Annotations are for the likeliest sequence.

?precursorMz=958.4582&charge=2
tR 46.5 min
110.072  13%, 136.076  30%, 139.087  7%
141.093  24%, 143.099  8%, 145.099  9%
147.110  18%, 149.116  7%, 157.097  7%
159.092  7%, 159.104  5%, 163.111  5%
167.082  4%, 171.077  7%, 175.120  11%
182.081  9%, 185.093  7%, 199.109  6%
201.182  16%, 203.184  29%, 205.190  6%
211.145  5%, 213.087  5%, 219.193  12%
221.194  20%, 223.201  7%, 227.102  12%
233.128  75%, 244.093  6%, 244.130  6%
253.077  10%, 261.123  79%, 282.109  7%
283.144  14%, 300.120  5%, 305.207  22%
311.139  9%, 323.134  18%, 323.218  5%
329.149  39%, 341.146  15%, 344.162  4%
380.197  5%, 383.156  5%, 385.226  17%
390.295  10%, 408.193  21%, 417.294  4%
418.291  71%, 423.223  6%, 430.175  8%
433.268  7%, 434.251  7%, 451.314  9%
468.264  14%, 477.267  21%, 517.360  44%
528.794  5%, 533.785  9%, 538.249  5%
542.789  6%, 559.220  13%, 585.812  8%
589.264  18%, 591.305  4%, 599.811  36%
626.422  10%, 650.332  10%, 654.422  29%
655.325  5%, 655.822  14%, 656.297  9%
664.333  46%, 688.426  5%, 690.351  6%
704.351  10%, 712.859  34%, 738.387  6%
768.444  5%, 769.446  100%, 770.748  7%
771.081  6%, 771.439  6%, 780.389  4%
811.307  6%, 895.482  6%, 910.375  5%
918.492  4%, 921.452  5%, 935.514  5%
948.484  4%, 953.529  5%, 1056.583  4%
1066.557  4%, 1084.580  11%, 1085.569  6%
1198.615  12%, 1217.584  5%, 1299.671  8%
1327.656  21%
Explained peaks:
y_1 +Y 182.081
y_2 +F 329.149
y_4 +PY 589.264
b_1 +(+304.21)-I 418.291
b_2 +V 517.360
b_3 +H 654.422
b_4 +D 769.446
b_6 +PS 953.529
b_6++ 477.267
b_7 +M 1084.580
b_7++ 542.789
b_8 +N 1198.615
b_8++ 599.811
b_9 +E 1327.656
b_9++ 664.333
b_10++ +P 712.859
y_2-H2O 311.139
b_6-H2O 935.514
b_6-H2O++ 468.264
b_7-H2O 1066.557
b_7-H2O++ 533.785
b_8-NH3++ 591.305
b_9-H2O++ 655.325
b_9-NH3++ 655.822
b_10-NH3++ 704.351
a_1 390.295
a_3 626.422
a_7 1056.583
a_9 1299.671
int(PS-CO) 157.097
int(PS-H2O) 167.082
int(PS) 185.093
int(EP-CO) 199.109
int(DP) 213.087
int(EP) 227.102
int(PY-CO) 233.128
int(NE) 244.093
int(PY) 261.123
int(DPS-H2O) 282.109
int(DPS) 300.120
int(NEP-H2O) 323.134
int(NEP) 341.146
int(PYF) 408.193
int(PSMN) 430.175
int(PSMNE) 559.220
immonium H 110.072
immonium Y 136.076
Top hit: (+304.21)-IVHDPSMNEPYFY (0.99)
Molecular formula: C82[13C]7H126N19[15N]O25S
Theoretical neutral mass: 1914.9129 Da
Error: -5.8 ppm
Cleavages seen: 11 of 12
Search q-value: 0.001

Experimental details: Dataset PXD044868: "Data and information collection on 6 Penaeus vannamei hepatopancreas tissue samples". The sample was taken from Penaeus vannamei. Proteins were cut into peptides with trypsin. Spectra from Q Exactive HF.